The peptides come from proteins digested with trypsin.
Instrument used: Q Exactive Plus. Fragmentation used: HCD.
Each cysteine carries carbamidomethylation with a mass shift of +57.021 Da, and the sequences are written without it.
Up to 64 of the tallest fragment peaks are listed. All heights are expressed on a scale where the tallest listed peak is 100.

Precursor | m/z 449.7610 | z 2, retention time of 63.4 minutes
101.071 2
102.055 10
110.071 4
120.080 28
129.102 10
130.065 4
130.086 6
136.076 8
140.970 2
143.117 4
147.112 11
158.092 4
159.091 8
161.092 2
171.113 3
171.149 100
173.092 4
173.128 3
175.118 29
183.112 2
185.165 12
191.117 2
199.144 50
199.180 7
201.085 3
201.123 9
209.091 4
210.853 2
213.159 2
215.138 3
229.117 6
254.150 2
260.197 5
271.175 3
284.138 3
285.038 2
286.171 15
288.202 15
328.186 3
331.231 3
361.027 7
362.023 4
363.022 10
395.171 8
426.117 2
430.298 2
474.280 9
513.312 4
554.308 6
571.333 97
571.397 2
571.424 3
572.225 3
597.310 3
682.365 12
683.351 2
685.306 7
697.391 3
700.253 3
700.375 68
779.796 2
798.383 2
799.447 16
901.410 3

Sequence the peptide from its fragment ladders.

Neutral precursor mass: 897.507 Da, from m/z 449.7610 at charge 2+.

Stepping through the y ions from the C-terminus, beginning from water plus a proton (19.018):
y1 175.118: +156.100 = R
y2 288.202: +113.084 = L/I
y3 474.280: +186.078 = W
y4 571.333: +97.053 = P
y5 700.375: +129.042 = E
y6 799.447: +99.072 = V
Step from the last y ion to MH+: 99.07 = V

b series, reading in from the N-terminus, initial value a proton (1.007):
b2 199.144: +198.137 = a gap consistent with V + V
b3 328.186: +129.042 = E

This spectrum was matched to VVEPWLR, which has a computed mass of 897.507 Da. Note that the steps do not separate L from I.

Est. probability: 99%
Ion assignments: 175.118 -> y1; 288.202 -> y2; 474.280 -> y3; 571.333 -> y4; 286.171 -> y4++; 700.375 -> y5; 799.447 -> y6; 199.144 -> b2; 328.186 -> b3; 158.092 -> y1-NH3; 271.175 -> y2-NH3; 554.308 -> y4-NH3; 682.365 -> y5-H2O; 683.351 -> y5-NH3; 171.149 -> a2; 201.123 -> int. VE-CO; 229.117 -> int. VE; 284.138 -> int. PW; 102.055 -> imm(E); 159.091 -> imm(W)